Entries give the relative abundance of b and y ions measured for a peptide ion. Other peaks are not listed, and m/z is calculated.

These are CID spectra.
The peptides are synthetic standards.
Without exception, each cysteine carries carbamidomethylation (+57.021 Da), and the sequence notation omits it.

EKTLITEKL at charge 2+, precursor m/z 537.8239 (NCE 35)
258.145 / 14 = b(2)
260.197 / 43 = y(2)
359.193 / 29 = b(3)
472.277 / 86 = b(4)
473.303 / 43 = y(8) 2+
490.287 / 100 = y(4)
585.361 / 14 = b(5)
603.371 / 43 = y(5)
716.455 / 29 = y(6)
815.451 / 29 = b(7)
817.503 / 86 = y(7)

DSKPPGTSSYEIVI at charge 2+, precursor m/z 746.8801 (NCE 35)
231.170 / 5 = y(2)
331.161 / 7 = b(3)
525.267 / 1 = b(5)
575.257 / 4 = b(11) 2+
631.799 / 20 = b(12) 2+
636.360 / 1 = y(5)
645.851 / 3 = y(12) 2+
681.333 / 100 = b(13) 2+
683.336 / 6 = b(7)
689.367 / 4 = y(13) 2+
723.392 / 2 = y(6)
770.368 / 3 = b(8)
810.424 / 2 = y(7)
857.400 / 2 = b(9)
1020.463 / 3 = b(10)
1065.546 / 1 = y(10)
1149.506 / 9 = b(11)
1162.599 / 18 = y(11)
1262.590 / 32 = b(12)
1361.658 / 2 = b(13)

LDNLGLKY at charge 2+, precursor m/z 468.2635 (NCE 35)
182.081 / 67 = y(1)
229.118 / 29 = b(2)
297.186 / 1 = y(5) 2+
310.176 / 57 = y(2)
343.161 / 34 = b(3)
354.208 / 5 = y(6) 2+
377.727 / 10 = b(7) 2+
411.721 / 8 = y(7) 2+
423.260 / 16 = y(3)
456.245 / 33 = b(4)
480.282 / 100 = y(4)
513.267 / 8 = b(5)
593.366 / 22 = y(5)
626.351 / 53 = b(6)
707.409 / 78 = y(6)
754.446 / 72 = b(7)
822.436 / 25 = y(7)

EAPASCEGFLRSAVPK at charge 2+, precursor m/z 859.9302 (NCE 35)
244.166 / 8 = y(2)
343.234 / 3 = y(3)
487.793 / 2 = y(9) 2+
501.303 / 3 = y(5)
616.240 / 1 = b(6)
632.329 / 4 = y(11) 2+
653.298 / 4 = b(12) 2+
657.404 / 7 = y(6)
675.845 / 5 = y(12) 2+
688.817 / 4 = b(13) 2+
711.364 / 2 = y(13) 2+
738.351 / 16 = b(14) 2+
745.282 / 4 = b(7)
759.890 / 90 = y(14) 2+
770.488 / 4 = y(7)
786.877 / 9 = b(15) 2+
795.409 / 42 = y(15) 2+
802.304 / 8 = b(8)
917.557 / 2 = y(8)
949.372 / 2 = b(9)
974.578 / 17 = y(9)
1103.621 / 4 = y(10)
1218.557 / 5 = b(11)
1263.651 / 3 = y(11)
1305.589 / 2 = b(12)
1350.683 / 4 = y(12)
1376.626 / 7 = b(13)
1421.721 / 2 = y(13)
1475.695 / 100 = b(14)
1518.773 / 2 = y(14)

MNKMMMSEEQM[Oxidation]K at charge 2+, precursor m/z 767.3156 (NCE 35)
246.091 / 5 = b(2)
294.148 / 12 = y(2)
374.186 / 25 = b(3)
422.207 / 12 = y(3)
427.673 / 5 = b(7) 2+
492.194 / 8 = b(8) 2+
505.226 / 60 = b(4)
515.206 / 8 = y(8) 2+
551.249 / 25 = y(4)
556.716 / 10 = b(9) 2+
620.745 / 5 = b(10) 2+
636.267 / 55 = b(5)
644.774 / 67 = y(10) 2+
680.292 / 35 = y(5)
694.263 / 40 = b(11) 2+
854.339 / 18 = b(7)
898.365 / 85 = y(7)
983.382 / 27 = b(8)
1029.405 / 100 = y(8)
1112.424 / 40 = b(9)
1160.445 / 100 = y(9)
1240.483 / 15 = b(10)
1288.540 / 15 = y(10)
1387.518 / 15 = b(11)

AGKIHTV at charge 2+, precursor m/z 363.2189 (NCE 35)
118.086 / 2 = y(1)
129.066 / 14 = b(2)
185.626 / 3 = b(4) 2+
219.134 / 34 = y(2)
254.156 / 4 = b(5) 2+
257.161 / 4 = b(3)
299.190 / 17 = y(5) 2+
304.679 / 100 = b(6) 2+
327.700 / 22 = y(6) 2+
370.245 / 5 = b(4)
469.277 / 12 = y(4)
507.304 / 46 = b(5)
597.372 / 5 = y(5)
608.352 / 6 = b(6)
654.393 / 4 = y(6)

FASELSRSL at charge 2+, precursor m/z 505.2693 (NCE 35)
219.134 / 36 = y(2)
288.179 / 2 = y(5) 2+
306.145 / 7 = b(3)
375.235 / 14 = y(3)
396.217 / 13 = y(7) 2+
431.735 / 1 = y(8) 2+
435.187 / 10 = b(4)
439.722 / 13 = b(8) 2+
462.267 / 51 = y(4)
548.271 / 15 = b(5)
575.351 / 34 = y(5)
635.304 / 4 = b(6)
704.394 / 13 = y(6)
791.426 / 100 = y(7)
862.463 / 4 = y(8)
878.437 / 6 = b(8)

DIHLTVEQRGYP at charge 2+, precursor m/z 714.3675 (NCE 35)
366.177 / 8 = b(3)
479.261 / 5 = b(4)
492.257 / 2 = y(4)
546.793 / 2 = b(9) 2+
575.304 / 12 = b(10) 2+
580.309 / 4 = b(5)
600.312 / 15 = y(10) 2+
620.315 / 4 = y(5)
656.854 / 100 = y(11) 2+
679.377 / 3 = b(6)
749.358 / 6 = y(6)
808.420 / 3 = b(7)
848.426 / 7 = y(7)
936.479 / 1 = b(8)
949.474 / 17 = y(8)
1062.558 / 8 = y(9)
1149.601 / 2 = b(10)
1312.701 / 4 = y(11)

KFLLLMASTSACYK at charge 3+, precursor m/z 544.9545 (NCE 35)
310.176 / 25 = y(2)
408.681 / 25 = y(7) 2+
409.254 / 75 = b(7) 2+
444.200 / 50 = y(8) 2+
452.770 / 25 = b(8) 2+
470.207 / 50 = y(3)
502.339 / 75 = b(4)
503.294 / 50 = b(9) 2+
509.720 / 75 = y(9) 2+
582.328 / 50 = b(11) 2+
615.423 / 75 = b(5)
628.276 / 100 = y(5)
729.324 / 50 = y(6)
743.875 / 50 = b(13) 2+
746.463 / 50 = b(6)
752.881 / 25 = y(13) 2+
816.356 / 50 = y(7)
817.500 / 50 = b(7)

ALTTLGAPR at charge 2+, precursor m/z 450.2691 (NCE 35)
185.128 / 8 = b(2)
272.172 / 13 = y(2)
286.176 / 7 = b(3)
343.209 / 13 = y(3)
358.208 / 16 = y(7) 2+
387.224 / 4 = b(4)
400.230 / 100 = y(4)
500.308 / 60 = b(5)
513.314 / 11 = y(5)
557.329 / 9 = b(6)
614.362 / 11 = y(6)
628.366 / 8 = b(7)
715.410 / 28 = y(7)